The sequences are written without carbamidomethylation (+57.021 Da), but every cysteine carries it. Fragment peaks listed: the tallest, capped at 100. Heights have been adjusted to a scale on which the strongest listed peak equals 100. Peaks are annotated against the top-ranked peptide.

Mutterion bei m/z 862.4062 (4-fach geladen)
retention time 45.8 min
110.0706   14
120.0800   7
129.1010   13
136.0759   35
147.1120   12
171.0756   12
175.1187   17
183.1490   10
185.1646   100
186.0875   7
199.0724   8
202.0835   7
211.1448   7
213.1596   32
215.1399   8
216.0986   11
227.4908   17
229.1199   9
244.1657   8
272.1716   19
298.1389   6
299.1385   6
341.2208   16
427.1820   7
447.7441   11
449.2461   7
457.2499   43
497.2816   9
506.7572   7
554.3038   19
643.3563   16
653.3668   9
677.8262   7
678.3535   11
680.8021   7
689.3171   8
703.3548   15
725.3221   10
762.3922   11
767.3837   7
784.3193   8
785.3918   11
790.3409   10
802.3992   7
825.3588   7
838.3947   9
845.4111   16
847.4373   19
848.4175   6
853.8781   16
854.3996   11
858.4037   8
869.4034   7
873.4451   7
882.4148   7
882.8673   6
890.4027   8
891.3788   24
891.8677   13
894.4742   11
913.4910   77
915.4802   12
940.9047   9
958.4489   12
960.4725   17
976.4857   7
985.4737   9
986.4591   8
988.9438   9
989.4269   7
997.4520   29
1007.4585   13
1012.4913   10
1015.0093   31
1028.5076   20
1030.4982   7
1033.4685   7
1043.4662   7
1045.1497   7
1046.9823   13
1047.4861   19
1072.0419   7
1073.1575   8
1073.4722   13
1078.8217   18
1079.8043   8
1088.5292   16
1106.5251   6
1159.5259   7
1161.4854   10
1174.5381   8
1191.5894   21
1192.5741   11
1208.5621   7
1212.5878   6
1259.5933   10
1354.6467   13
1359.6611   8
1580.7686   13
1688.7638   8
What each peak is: 110.07 (H immonium); 120.08 (F immonium); 129.10 (y1-H2O); 136.08 (Y immonium); 147.11 (y1); 183.15 (internal PL-CO); 185.16 (a2); 202.08 (internal NS); 211.14 (internal PL); 213.16 (b2); 215.14 (internal IT); 216.10 (internal TN); 457.25 (y8^2); 677.83 (y11^2); 703.35 (y6); 790.34 (b14^2); 847.44 (b8); 869.40 (y15-NH3^2); 890.40 (b16^2); 913.49 (y8); 986.46 (b26^3); 988.94 (b18-NH3^2); 997.45 (b18^2); 1028.51 (y9); 1045.15 (y27^3); 1046.98 (b19^2); 1047.49 (b19^2 isotope); 1078.82 (y28^3); 1174.54 (y20^2); 1191.59 (y10); 1354.65 (y11)
Hits:
1) VITNFNSAHDTDQNLSVDVYYDPLGRPMDK + a sodium ion in place of a proton (+21.982 Da) (site open): possible, 40%

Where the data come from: Derived from Bos taurus. Sample details: strain: Holstein; material: rumen epithelium. Protein cleavage by trypsin. Instrument used: Q Exactive HF. Fragmentation used: HCD.